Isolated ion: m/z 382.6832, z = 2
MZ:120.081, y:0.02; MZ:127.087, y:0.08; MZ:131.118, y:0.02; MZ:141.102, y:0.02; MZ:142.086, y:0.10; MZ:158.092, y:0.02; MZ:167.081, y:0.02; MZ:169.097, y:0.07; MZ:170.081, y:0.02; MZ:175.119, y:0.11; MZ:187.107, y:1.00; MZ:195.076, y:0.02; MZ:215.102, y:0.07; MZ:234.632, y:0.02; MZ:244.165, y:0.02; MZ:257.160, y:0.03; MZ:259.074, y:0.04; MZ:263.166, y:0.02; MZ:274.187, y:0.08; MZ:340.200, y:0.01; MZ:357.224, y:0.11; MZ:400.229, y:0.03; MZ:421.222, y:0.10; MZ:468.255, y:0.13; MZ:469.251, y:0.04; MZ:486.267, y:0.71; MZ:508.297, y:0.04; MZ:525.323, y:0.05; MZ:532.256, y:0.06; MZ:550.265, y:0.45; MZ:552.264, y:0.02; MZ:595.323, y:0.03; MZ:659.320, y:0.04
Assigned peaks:
ion	m/z
y1-NH3	158.092
y1	175.119
a2	187.107
b2	215.102
y2-NH3	257.160
y2	274.187
y3-CH4SO	357.224
y3	421.222
y4-CH4SO	486.267
y4-H2O	532.256
y4	550.265
Shortlist:
* DVEM[+15.9949]VR	98%
Chemical formula: C30H53N9O12S | Precursor mass error: -2.1 ppm | Matched intensity: 76% | Protein: NF-kappa-B inhibitor beta (NFKBIB, Q15653) | Residues: 219-224 | Species: Homo sapiens

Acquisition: Source organism: Homo sapiens. The protease used was trypsin. Ions fragmented via HCD.